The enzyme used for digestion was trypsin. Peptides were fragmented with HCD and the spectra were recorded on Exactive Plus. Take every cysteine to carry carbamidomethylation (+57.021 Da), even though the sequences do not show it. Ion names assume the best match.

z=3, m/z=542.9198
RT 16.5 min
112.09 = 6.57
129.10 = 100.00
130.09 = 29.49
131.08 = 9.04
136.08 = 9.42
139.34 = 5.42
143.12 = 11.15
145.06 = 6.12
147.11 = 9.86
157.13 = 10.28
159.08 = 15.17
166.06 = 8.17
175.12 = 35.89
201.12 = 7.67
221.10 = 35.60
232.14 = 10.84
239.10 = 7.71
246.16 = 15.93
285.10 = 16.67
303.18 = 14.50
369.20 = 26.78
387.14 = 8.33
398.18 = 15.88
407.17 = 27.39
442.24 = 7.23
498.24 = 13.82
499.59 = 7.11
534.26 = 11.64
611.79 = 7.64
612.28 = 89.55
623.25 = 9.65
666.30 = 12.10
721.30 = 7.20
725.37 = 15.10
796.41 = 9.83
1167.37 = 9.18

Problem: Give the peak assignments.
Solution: 175.12 is y1 +R, 232.14 is y2 +G, 369.20 is y3 +H, 498.24 is y4 +E, 612.28 is y5 +N, 725.37 is y6 +I, 796.41 is y7 +A, 285.10 is b2 +M[Oxidation]H, 398.18 is b3 +L, 221.10 is b2-CH4SO, 666.30 is b6-H2O, 407.17 is b7-H2O++, 131.08 is internal-GT-CO, 159.08 is internal-GT, 112.09 is imm(R-NH3)

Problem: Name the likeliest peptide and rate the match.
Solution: M[Oxidation]HLQGTM[Oxidation]AINEHGR
Match confidence: 0.99

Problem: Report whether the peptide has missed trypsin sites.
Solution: The peptide contains none.

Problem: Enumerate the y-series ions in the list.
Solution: y1, y2, y3, y4, y5, y6 and y7.